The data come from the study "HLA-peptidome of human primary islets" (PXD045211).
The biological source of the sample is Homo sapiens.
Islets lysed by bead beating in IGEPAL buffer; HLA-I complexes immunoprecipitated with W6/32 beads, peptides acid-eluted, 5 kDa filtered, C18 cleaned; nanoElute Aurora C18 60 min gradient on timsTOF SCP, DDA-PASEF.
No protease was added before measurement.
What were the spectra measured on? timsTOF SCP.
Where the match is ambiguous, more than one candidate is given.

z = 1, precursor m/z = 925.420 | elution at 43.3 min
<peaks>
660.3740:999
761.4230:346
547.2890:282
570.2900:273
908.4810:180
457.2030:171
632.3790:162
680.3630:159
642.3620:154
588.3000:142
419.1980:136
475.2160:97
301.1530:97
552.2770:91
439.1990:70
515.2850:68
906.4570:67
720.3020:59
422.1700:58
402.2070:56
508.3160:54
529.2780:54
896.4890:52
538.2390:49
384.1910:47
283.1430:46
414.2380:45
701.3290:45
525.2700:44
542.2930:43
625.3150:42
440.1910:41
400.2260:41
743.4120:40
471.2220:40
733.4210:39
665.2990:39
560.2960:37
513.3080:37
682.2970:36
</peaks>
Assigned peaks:
mz,ion
538.2390,y5
301.1530,b3 +SVN
475.2160,b5 +SS
588.3000,b6 +I
457.2030,b5-H2O
570.2900,b6-H2O
701.3290,b7-H2O
560.2960,a6
Hits:
* SVNSSIMGM (firm)
Modified residues: none; Matched intensity: 20%; Backbone bonds with an ion: 4 of 8; Protein: Cyclic AMP-responsive element-binding protein 5 (CREB5, Q02930)